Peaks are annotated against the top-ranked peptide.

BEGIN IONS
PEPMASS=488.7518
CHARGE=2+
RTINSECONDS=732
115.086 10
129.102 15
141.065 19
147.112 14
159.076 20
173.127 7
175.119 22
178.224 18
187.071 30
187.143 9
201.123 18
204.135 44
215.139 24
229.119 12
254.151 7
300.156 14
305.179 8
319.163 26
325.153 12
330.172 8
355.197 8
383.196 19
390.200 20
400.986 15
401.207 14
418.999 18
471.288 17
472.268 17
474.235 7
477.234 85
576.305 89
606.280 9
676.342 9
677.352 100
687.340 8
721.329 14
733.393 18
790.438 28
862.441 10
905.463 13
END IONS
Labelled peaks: 129.102 [y1-H2O] | 147.112 [y1] | 159.076 [a2] | 187.071 [b2] | 187.143 [int LT-CO] | 201.123 [int TV] | 204.135 [y2] | 215.139 [int LT] | 229.119 [int DL] | 300.156 [b3] | 319.163 [y3] | 330.172 [y7-H2O++] | 383.196 [b4-H2O] | 390.200 [y4] | 401.207 [b4] | 477.234 [y5] | 576.305 [y6] | 677.352 [y7] | 790.438 [y8] | 905.463 [y9]
Likeliest peptide: ADLTVSADGK
Reliability: 99%
Modifications: none; Error: +1.8 ppm; Intensity explained: 70%; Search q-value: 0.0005; Measured neutral mass: 975.489 Da; Order taken from the database: none

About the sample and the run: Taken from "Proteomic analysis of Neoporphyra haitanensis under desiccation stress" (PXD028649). Species sampled: Pyropia haitanensis. The sample: material: thalli; treatment: desiccation to 5% relative water content. Protease for the digest: trypsin. How were the spectra acquired? On Orbitrap Fusion Lumos, using HCD.